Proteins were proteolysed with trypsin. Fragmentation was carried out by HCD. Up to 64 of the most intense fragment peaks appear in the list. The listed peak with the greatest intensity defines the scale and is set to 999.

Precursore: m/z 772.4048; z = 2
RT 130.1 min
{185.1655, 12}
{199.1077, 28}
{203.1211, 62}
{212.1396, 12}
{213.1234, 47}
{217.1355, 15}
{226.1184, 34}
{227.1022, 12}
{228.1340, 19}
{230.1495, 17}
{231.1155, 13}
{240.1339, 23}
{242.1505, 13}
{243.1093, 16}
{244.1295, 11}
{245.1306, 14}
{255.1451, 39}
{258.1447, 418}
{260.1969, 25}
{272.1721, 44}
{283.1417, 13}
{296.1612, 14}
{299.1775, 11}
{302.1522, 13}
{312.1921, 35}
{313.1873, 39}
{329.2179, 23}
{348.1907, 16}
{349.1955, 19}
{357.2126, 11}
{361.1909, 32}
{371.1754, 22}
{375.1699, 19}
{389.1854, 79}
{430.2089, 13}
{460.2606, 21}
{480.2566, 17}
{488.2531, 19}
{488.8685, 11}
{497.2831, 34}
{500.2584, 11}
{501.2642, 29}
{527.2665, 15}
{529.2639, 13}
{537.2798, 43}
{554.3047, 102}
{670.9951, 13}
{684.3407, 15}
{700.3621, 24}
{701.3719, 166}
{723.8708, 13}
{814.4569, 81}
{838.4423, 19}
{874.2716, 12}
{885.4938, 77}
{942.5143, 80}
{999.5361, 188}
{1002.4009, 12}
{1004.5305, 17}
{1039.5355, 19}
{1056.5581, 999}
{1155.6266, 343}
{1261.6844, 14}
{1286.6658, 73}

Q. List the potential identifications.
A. SGLMVGGGAIFGPQPR
How sure: 99%

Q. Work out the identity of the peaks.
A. 203.12 is int MV-CO, 217.14 is int LM-CO, 226.12 is int PQ, 230.15 is a3, 231.12 is int MV, 240.13 is b3-H2O, 242.15 is int GAI, 243.11 is int GGGA, 245.13 is int LM, 255.15 is y2-NH3, 258.14 is b3, 272.17 is y2, 283.14 is int GPQ, 302.15 is int GLM, 361.19 is a4, 371.18 is b4-H2O, 389.19 is b4, 430.21 is int FGPQ, 460.26 is a5, 480.26 is y4-NH3, 488.25 is b5, 497.28 is y4, 527.27 is b6-H2O, 537.28 is y5-NH3, 554.30 is y5, 684.34 is y6-NH3, 701.37 is y6, 814.46 is y7, 885.49 is y8, 942.51 is y9, 999.54 is y10, 1039.54 is y11-NH3, 1056.56 is y11, 1155.63 is y12, 1286.67 is y13